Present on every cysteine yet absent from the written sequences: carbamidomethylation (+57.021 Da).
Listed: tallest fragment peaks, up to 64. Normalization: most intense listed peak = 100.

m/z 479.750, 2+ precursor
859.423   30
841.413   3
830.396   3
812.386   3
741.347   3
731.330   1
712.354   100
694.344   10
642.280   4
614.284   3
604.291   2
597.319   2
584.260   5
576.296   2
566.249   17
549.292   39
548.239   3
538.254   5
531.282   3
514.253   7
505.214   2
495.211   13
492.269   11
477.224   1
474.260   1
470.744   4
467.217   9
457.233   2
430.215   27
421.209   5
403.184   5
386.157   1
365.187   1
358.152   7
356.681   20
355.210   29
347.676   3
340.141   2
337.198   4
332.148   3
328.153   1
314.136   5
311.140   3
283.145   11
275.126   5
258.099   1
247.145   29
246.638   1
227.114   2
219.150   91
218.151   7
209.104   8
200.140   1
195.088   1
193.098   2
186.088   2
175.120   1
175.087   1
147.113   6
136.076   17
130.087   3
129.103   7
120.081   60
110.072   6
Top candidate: VFYGHHAK (99%)
PTMs: none | Protein match: WD repeat-containing protein 1 (WDR1, O75083) | Protein positions: 527-534 | Stretches of unproven order: none
Annotated peaks: [(147.113, "y1"), (218.151, "y2"), (355.210, "y3"), (492.269, "y4"), (246.638, "y4++"), (549.292, "y5"), (712.354, "y6"), (356.681, "y6++"), (859.423, "y7"), (430.215, "y7++"), (247.145, "b2"), (604.291, "b5"), (741.347, "b6"), (812.386, "b7"), (129.103, "y1-H2O"), (130.087, "y1-NH3"), (200.140, "y2-H2O"), (337.198, "y3-H2O"), (474.260, "y4-H2O"), (219.150, "a2"), (576.296, "a5"), (470.744, "prec-H2O++"), (195.088, "internal-GH"), (209.104, "internal-HA"), (275.126, "internal-HH"), (283.145, "internal-FY-CO"), (311.140, "internal-FY"), (332.148, "internal-GHH"), (358.152, "internal-YGH"), (403.184, "internal-GHHA"), (495.211, "internal-YGHH"), (110.072, "H immonium"), (120.081, "F immonium"), (136.076, "Y immonium")]

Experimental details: The origin of the sample is Homo sapiens. Frag. method: HCD.